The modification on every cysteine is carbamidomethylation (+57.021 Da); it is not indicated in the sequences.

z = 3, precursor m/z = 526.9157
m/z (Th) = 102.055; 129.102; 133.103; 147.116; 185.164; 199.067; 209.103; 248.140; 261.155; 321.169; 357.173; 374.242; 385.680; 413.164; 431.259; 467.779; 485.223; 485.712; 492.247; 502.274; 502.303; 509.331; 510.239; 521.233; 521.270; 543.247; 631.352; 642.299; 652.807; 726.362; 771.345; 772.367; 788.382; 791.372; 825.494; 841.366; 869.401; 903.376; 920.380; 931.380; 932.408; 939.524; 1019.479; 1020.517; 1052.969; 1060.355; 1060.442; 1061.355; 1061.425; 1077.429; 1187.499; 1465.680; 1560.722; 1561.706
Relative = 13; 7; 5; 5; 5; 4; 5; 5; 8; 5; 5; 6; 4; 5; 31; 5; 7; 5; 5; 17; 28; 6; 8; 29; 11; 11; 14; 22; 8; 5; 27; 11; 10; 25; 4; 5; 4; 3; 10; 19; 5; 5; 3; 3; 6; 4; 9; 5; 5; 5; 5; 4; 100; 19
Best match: QFFHVECEAGINK (almost certain, 99%)
Modified residues: only the fixed ones
Calculated mass: 1577.7297 Da
Explained intensity: 48%
Measured neutral mass: 1577.725 Da
Residues whose order the peaks leave open: Q1-H4, V5-E6
Peak identities: 102.055 immonium E; 129.102 y1-H2O; 147.116 y1; 248.140 a2; 261.155 y2; 321.169 b5-H2O++; 374.242 y3; 385.680 b6-H2O++; 431.259 y4; 502.303 y5; 510.239 y9++; 521.233 p-NH3+++; 631.352 y6; 642.299 b5-NH3; 771.345 b6-NH3; 788.382 b6; 791.372 y7; 903.376 y8-NH3; 931.380 b7-NH3; 1019.479 y9; 1077.429 b8; 1187.499 b10-H2O

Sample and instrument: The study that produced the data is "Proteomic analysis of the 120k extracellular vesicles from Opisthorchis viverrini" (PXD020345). Species sampled: Opisthorchis viverrini. The study characterises the proteome of purified 120k extracellular vesicles secreted by adult Opisthorchis viverrini liver flukes. The vesicles were split by sequential extraction into surface peptides released by trypsin shaving, intravesicular cargo proteins and membrane proteins. Cargo and membrane proteins were each run on a gel and cut into five slices. Experimental condition: material: 120k extracellular vesicles from adult worm excretory/secretory products; medium: RPMI 1640 with 1% glucose; fraction: gel slice 4. The digestion used trypsin. Acquired on TripleTOF 6600.